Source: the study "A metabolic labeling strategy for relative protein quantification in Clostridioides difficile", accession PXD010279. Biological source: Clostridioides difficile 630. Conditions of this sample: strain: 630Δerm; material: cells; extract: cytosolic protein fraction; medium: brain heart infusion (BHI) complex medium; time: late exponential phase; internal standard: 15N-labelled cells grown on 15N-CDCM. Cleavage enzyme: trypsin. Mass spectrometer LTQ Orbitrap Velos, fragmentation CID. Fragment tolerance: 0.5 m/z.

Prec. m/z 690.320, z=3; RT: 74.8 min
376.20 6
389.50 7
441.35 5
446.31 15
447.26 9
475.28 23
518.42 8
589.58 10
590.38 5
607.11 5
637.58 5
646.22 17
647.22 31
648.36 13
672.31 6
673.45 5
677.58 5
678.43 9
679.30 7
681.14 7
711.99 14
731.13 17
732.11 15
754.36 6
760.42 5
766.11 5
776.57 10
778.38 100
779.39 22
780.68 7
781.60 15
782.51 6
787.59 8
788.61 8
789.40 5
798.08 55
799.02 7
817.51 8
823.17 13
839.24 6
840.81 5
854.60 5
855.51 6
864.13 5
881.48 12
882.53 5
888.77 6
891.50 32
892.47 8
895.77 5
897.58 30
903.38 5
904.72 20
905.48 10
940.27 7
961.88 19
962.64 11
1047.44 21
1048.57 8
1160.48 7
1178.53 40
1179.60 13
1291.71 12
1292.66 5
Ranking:
* FIDVPTDSDGMIMEELEK (high)
Elemental formula: C89H141N19O33S2
Calculated mass: 2067.9381 Da
Explained intensity: 65%
Backbone bonds with an ion: 10 of 17
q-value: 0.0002
Source protein: Aminotransferase (CD630_36640, Q181R8)
Protein's organism: Clostridioides difficile
Measured neutral mass: 2067.938 Da
Residues the ladder does not order: F1-I2, P5-G10, E17-K18
Annotation:
518.42 y4
647.22 y5
778.38 y6
891.50 y7
446.31 y7^2
798.08 y14^2
904.72 y16^2
376.20 b3
475.28 b4
1047.44 b10
1178.53 b11
1291.71 b12
646.22 b12^2
711.99 b13^2
776.57 b14^2
840.81 b15^2
897.58 b16^2
1160.48 b11-H2O
961.88 b17^2 or y17^2
648.36 y5 isotope
779.39 y6 isotope
892.47 y7 isotope
1048.57 b10 isotope
1179.60 b11 isotope
1292.66 b12 isotope